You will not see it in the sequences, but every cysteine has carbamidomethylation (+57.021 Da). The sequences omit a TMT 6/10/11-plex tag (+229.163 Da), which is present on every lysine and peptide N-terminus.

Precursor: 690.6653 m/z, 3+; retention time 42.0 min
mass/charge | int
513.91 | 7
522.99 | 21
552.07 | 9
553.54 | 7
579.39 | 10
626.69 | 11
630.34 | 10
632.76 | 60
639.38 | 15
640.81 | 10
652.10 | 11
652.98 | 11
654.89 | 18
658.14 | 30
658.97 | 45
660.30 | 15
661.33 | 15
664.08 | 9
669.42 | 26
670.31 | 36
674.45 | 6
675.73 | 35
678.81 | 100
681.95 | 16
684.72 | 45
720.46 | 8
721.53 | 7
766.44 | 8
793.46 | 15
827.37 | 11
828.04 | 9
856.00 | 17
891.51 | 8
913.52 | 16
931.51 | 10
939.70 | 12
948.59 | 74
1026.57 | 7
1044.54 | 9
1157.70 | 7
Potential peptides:
- QEGGNSELIM(ox)DQYANR | 0.90
Calculated mass: 2068.9687 Da; Intensity explained: 45%; Taxon: Homo sapiens; Neutral mass: 2068.974 Da; Order not fixed by the main ion series: Q1-N5, S6-E7, D11-Y13
Peak annotations: [(678.81, "y11++"), (948.59, "b15++"), (684.72, "p-H2O+++"), (669.42, "y11-H2O++"), (522.99, "b8++"), (856.00, "b13++"), (913.52, "y7+ or b7-H2O+"), (939.70, "b15-H2O++"), (579.39, "b9++"), (931.51, "b7+"), (1044.54, "b8+"), (766.44, "y6+"), (891.51, "b14++"), (1157.70, "b9+")]

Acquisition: organism=Homo sapiens. Sample details: run type: fraction series; strain: Jurkat; material: cells; health: T-cell acute lymphoblastic leukemia cell line; time: 4 hours; tmt channels: vehicle (DMSO) x3, ALV1 1 µM, ALV2 1 µM; fraction: 18. The protease here was trypsin. The instrument in this experiment was Orbitrap Fusion Lumos; ions were fragmented by CID. Low-resolution MS/MS; allow 0.5 m/z on fragment masses.